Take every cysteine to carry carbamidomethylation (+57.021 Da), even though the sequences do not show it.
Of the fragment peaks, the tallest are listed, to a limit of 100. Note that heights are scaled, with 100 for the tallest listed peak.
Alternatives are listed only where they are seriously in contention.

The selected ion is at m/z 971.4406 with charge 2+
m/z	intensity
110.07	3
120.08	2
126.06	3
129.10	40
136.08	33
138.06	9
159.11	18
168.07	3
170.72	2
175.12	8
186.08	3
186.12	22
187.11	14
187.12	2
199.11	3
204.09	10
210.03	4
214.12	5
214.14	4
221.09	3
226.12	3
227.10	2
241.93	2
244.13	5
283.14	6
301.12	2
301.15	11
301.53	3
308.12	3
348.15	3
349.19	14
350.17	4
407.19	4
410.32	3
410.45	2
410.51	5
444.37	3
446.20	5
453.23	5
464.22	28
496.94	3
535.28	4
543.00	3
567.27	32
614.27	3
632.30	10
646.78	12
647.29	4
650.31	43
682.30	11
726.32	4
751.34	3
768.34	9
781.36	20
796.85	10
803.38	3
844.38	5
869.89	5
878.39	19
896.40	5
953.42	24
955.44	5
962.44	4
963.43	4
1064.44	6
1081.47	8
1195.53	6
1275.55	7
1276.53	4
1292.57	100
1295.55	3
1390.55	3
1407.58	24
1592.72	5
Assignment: SVYGKDPNQGDVDNMFR, near certain, 99%
Molecular formula: C82H124N24O29S
Mass error: -1.0 ppm
Matched intensity: 76%
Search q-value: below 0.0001
From protein: Phosphonoacetaldehyde hydrolase (DPMN_185244, A0A9D4I862)
Position in protein: 81-97
Observed mass: 1940.867 Da
Peak identities:
mz,ion
120.08,imm F
136.08,imm Y
159.11,a2
175.12,y1
186.12,GK internal
187.11,b2
221.09,YG internal
244.13,KD internal
301.15,GKD internal
349.19,YGK internal
350.17,b3
407.19,b4
453.23,y3
464.22,YGKD internal
535.28,b5
567.27,y4
632.30,b6-H2O
646.78,y11++
650.31,b6
682.30,y5
768.34,y13++
781.36,y6
796.85,y14++
844.38,b8-NH3
869.89,y15-NH3++
878.39,y15++
896.40,y7
953.42,y8
962.44,p-H2O++
1064.44,y9-NH3
1081.47,y9
1195.53,y10
1275.55,y11-NH3
1292.57,y11
1390.55,y12-NH3
1407.58,y12
1592.72,y14

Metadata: The sample is from Dreissena rostriformis bugensis. Sample conditions: material: digestive gland. The enzyme used for digestion was trypsin. Recorded on Q Exactive HF-X.